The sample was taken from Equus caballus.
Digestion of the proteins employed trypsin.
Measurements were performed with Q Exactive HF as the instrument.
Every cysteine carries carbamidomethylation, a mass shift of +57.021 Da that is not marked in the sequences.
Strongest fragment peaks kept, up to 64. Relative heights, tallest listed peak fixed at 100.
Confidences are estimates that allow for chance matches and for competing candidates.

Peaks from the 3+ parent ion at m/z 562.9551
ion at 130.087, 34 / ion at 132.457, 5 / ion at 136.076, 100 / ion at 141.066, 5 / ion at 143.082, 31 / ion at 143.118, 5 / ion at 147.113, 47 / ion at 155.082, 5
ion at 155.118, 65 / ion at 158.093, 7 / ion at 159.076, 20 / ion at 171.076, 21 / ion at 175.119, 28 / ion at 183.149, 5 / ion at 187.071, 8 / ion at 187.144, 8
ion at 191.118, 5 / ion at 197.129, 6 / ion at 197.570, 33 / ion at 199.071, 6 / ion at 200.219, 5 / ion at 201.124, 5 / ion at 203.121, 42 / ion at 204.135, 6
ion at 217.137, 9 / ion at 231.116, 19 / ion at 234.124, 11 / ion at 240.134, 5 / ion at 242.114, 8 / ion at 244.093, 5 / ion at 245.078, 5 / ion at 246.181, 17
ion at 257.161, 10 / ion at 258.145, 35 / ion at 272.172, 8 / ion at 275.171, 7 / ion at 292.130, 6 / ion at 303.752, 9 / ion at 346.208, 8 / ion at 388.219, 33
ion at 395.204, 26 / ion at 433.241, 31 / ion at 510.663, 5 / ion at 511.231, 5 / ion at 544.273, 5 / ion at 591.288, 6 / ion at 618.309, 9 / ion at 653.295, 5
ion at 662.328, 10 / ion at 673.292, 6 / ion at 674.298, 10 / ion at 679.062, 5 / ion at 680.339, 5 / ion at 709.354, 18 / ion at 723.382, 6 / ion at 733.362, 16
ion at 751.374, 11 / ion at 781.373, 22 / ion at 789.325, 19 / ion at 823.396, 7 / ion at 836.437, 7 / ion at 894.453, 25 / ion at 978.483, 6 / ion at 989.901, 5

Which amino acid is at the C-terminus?
Lysine (K).

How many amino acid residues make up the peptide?
Its length is 15 residues.

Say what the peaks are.
147.11: y1 +K, 275.17: y2 +Q, 346.21: y3 +A, 433.24: y4 +S, 709.35: y6 +FE, 823.40: y7 +N, 143.08: b2 +AA, 751.37: b7, 130.09: y1-17, 257.16: y2-18, 258.15: y2-17, 544.27: y5-18, 733.36: b7-18, 723.38: a7, 136.08: Y immonium

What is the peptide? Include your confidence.
AATSRYTLNFESAQK - confident, 99%

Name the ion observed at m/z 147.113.
The ion y1 accounts for m/z 147.113: the last residue (K), charge 1+.

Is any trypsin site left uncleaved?
The missed-cleavage count is 1, with no cut after R5.